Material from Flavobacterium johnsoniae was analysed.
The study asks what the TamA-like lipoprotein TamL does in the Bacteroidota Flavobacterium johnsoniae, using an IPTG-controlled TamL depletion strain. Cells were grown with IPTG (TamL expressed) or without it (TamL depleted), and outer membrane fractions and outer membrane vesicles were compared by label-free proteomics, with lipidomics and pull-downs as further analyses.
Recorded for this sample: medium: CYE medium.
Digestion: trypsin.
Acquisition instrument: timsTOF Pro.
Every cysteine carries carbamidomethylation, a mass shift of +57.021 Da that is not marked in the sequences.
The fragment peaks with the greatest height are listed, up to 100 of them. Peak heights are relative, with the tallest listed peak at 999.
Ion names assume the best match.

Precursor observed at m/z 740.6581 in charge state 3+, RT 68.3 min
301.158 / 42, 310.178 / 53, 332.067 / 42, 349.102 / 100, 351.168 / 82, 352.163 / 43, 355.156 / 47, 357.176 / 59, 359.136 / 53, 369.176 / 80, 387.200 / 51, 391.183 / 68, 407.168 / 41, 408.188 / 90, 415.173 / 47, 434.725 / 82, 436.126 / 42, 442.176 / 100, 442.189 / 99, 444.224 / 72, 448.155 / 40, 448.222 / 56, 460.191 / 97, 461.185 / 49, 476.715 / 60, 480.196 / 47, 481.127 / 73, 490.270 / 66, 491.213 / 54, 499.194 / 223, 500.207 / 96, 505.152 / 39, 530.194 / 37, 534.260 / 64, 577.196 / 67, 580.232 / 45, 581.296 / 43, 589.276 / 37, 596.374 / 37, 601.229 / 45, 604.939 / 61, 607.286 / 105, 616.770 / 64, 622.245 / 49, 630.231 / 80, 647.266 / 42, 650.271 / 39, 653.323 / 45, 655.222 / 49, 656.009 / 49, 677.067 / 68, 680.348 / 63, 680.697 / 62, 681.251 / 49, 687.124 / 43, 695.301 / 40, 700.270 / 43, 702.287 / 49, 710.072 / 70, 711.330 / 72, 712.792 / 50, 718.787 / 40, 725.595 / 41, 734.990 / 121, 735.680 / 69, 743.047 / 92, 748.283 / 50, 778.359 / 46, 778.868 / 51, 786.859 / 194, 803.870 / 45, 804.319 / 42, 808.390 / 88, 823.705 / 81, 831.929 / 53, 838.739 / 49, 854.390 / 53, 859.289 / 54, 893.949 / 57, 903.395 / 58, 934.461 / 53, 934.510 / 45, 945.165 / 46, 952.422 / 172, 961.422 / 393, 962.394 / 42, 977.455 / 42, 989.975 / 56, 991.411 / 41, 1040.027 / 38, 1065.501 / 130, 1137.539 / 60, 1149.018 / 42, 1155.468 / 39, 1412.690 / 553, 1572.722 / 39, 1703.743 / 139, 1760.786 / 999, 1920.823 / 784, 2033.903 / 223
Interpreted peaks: internal CGM (349.102) | y3 (387.200) | y7++ (391.183) | internal HGPD (407.168) | b4-H2O (442.176) | y4 (444.224) | b4 (460.191) | y9++ (476.715) | b5-H2O (499.194) | b6-H2O (630.231) | precursor-NH3+++ (734.990) | y14-NH3++ (778.359) | y14-NH3++ iso1 (778.868) | y14++ (786.859) | y9 (952.422) | y10 (1065.501) | b10 (1155.468) | y13 (1412.690) | y14 (1572.722) | y15 (1703.743) | y16 (1760.786) | y17 (1920.823) | y18 (2033.903)
Possible sequences:
#1 EGICGMCSLFINGEAHGPDR - 0.99
Modified residues: only the fixed ones | Theoretical neutral mass: 2218.9558 Da | Bonds covered: 11 of 19 | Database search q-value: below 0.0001 | Observed mass: 2218.952 Da | Stretches of unproven order: E1-G2, S8-F10, N12-G13, E14-H16, P18-R20